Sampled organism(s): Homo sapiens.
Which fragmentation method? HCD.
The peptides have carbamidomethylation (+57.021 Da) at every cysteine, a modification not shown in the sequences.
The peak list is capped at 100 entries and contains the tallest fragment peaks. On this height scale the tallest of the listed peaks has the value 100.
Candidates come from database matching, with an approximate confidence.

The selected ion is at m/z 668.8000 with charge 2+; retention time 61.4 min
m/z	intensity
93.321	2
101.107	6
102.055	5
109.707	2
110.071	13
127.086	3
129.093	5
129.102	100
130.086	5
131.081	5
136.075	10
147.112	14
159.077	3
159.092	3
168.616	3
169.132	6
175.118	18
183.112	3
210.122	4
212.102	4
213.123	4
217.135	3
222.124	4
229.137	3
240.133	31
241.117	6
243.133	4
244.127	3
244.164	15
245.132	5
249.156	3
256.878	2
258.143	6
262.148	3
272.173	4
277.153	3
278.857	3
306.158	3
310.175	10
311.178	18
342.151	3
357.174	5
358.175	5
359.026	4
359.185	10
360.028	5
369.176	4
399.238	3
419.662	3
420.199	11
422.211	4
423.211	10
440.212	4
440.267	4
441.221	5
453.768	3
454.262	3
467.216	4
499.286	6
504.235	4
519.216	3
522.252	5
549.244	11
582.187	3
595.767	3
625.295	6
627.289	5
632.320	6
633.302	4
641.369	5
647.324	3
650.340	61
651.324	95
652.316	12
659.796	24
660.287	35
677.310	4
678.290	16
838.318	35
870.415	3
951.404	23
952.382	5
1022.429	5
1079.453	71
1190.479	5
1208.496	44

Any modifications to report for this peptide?
No modification to report.

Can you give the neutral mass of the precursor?
1335.585 Da, from (m/z − 1.00728) × 2.

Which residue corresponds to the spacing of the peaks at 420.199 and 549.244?
The gap comes to 129.045. The residue that fits is glutamate (E), residue mass 129.043.

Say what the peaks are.
  101.11 a(1)+
  102.06 imm E
  175.12 y(1)+
  240.13 b(2)-H2O+
  241.12 b(2)-NH3+
  258.14 b(2)+
  306.16 y(2)+
  369.18 b(4)-NH3+
  419.66 y(6)++
  420.20 y(3)+
  499.29 b(5)+
  549.24 y(4)+
  659.80 parent-H2O++
  660.29 parent-NH3++
  678.29 y(5)+
  838.32 y(6)+
  951.40 y(7)+
  1022.43 y(8)+
  1079.45 y(9)+
  1190.48 y(10)-H2O+
  1208.50 y(10)+

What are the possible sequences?
KEGALCEENMR
Estimated confidence: 99%

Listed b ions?
b2 and b5.